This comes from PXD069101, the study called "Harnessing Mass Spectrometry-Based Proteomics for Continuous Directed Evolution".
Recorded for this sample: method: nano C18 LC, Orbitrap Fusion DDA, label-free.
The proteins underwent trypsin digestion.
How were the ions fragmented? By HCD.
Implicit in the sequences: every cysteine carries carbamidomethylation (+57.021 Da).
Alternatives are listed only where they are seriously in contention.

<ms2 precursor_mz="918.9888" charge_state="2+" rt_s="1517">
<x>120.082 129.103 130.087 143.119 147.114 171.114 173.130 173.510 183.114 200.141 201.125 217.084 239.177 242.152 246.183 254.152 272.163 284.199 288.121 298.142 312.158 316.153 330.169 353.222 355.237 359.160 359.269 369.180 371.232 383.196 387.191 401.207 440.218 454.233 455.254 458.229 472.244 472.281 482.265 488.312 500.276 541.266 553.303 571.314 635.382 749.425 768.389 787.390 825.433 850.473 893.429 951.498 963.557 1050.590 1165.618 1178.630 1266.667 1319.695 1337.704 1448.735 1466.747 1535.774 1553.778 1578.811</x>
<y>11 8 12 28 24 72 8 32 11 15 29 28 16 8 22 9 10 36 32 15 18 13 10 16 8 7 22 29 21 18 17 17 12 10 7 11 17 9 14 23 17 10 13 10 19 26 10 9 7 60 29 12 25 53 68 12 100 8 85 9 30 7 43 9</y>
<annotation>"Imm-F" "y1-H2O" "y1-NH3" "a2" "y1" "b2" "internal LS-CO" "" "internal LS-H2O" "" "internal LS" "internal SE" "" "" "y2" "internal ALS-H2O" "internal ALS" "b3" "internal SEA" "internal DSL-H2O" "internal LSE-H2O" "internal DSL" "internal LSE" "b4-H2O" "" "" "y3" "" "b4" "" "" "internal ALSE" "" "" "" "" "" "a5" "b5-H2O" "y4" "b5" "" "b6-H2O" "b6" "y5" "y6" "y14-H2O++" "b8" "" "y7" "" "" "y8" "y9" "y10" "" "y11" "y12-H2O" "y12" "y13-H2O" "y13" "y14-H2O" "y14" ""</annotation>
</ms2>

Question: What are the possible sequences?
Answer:
#1 VALSEATDSLTNFELVK, probability 0.99